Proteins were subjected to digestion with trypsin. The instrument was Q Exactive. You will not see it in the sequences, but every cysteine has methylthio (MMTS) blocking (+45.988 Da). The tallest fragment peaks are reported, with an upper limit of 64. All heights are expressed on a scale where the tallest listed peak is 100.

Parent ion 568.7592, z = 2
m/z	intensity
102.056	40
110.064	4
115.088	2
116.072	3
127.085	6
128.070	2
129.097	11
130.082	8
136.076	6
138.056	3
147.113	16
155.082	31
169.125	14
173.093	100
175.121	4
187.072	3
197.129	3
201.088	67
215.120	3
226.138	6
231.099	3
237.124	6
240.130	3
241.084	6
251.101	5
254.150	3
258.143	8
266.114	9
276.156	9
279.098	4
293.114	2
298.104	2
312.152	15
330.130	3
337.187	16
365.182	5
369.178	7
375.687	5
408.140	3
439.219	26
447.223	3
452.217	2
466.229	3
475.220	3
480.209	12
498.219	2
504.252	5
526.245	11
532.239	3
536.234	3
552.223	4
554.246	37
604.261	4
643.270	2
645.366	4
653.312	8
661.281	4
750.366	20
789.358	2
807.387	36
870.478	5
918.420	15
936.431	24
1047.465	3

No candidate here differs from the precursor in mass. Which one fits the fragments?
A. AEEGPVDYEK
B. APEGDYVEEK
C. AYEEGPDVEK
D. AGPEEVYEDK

AEEGPVDYEK, choice A. The b and y ion matches total 11 for A, 2 for B, 2 for C and 3 for D.

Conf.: 0.99
Peak labels: a(2) at 173.093, b(2) at 201.088, immonium E at 102.056, y(4) at 554.246, y(7) at 807.387, int. GP at 155.082, y(3) at 439.219, y(8) at 936.431, y(6) at 750.366, y(1) at 147.113, y(8)-H2O at 918.420, y(2) at 276.156, y(2)-H2O at 258.143, y(5) at 653.312, int. GPVD at 369.178, immonium Y at 136.076, int. GP-CO at 127.085, int. DY-CO at 251.101, y(6)²⁺ at 375.687, int. DY at 279.098, int. PVDYE at 604.261, int. PV at 197.129, int. PVDY at 475.220, y(4)-H2O at 536.234, int. DYE at 408.140, int. GPV at 254.150, int. EG at 187.072, y(9)-H2O at 1047.465, b(3) at 330.130, int. YE at 293.114